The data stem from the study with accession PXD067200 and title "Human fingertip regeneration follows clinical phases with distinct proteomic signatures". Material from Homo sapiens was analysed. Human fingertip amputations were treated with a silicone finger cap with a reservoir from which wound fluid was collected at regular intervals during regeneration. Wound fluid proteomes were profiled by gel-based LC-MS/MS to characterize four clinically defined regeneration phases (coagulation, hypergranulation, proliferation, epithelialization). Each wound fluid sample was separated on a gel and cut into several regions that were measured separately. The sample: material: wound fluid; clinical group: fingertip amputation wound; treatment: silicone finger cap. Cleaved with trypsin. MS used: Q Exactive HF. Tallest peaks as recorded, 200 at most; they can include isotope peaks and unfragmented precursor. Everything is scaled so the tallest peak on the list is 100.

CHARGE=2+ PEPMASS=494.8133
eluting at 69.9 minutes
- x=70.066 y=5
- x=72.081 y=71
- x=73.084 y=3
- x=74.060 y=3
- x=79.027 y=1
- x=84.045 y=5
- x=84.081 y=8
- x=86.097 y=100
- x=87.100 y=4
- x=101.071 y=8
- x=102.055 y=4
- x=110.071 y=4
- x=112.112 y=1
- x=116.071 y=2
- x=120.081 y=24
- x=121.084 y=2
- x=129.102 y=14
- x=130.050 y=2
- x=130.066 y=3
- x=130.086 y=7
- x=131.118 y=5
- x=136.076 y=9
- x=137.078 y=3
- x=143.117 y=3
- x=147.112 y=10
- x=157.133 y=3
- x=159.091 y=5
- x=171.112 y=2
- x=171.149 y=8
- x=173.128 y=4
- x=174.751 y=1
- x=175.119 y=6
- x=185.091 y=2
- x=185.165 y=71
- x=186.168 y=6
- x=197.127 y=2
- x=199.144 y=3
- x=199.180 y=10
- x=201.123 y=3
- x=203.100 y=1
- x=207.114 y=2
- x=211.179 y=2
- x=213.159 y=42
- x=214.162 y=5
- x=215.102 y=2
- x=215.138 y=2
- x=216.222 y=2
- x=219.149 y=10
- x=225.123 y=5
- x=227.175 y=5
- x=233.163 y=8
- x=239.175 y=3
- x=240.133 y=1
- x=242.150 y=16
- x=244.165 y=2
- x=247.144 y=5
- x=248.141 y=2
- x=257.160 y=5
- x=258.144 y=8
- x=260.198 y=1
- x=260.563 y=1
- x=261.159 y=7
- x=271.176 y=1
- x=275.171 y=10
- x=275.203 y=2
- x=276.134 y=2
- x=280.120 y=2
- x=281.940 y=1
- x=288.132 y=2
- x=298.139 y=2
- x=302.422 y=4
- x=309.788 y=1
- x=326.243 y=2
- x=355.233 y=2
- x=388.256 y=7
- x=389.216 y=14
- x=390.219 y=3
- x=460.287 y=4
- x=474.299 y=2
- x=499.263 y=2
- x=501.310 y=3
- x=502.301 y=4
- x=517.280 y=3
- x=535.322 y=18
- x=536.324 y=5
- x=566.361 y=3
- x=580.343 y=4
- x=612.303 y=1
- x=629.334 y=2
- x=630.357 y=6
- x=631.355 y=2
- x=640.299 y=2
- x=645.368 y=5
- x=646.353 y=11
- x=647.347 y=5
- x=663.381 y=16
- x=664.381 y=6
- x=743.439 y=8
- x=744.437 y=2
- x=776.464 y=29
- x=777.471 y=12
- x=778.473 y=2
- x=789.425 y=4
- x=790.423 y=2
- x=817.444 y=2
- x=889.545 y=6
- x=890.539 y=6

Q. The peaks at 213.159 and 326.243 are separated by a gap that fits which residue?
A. The peaks are 113.084 apart, matching leucine or isoleucine (L/I) with residue mass 113.084.

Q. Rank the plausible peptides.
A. VLIQFLQK
Certainty: 99%
Other candidates: -

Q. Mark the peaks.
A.
  72.081 Imm-V
  73.084 Imm-V isotope
  84.045 Imm-Q-NH3
  84.081 Imm-K-NH3
  86.097 Imm-L/I
  87.100 Imm-L/I isotope
  101.071 Imm-Q
  120.081 Imm-F
  121.084 Imm-F isotope
  129.102 y1-H2O
  130.086 y1-NH3
  147.112 y1
  185.165 a2
  186.168 a2 isotope
  199.180 int. LI-CO
  213.159 b2
  214.162 b2 isotope
  227.175 int. LI
  233.163 int. FL-CO
  242.150 int. IQ
  257.160 y2-H2O
  258.144 y2-NH3
  261.159 int. FL
  275.171 y2
  276.134 int. QF
  326.243 b3
  355.233 int. LIQ
  388.256 y3
  389.216 int. IQF
  390.219 int. IQF isotope
  502.301 int. LIQF
  535.322 y4
  536.324 y4 isotope
  646.353 y5-NH3
  663.381 y5
  664.381 y5 isotope
  776.464 y6
  777.471 y6 isotope
  778.473 y6 2nd isotope
  889.545 y7

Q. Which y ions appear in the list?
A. y1, y2, y3, y4, y5, y6 and y7.

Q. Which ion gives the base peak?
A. The peak at m/z 86.097 is the ion Imm-L/I, which here means the immonium ion of leucine or isoleucine.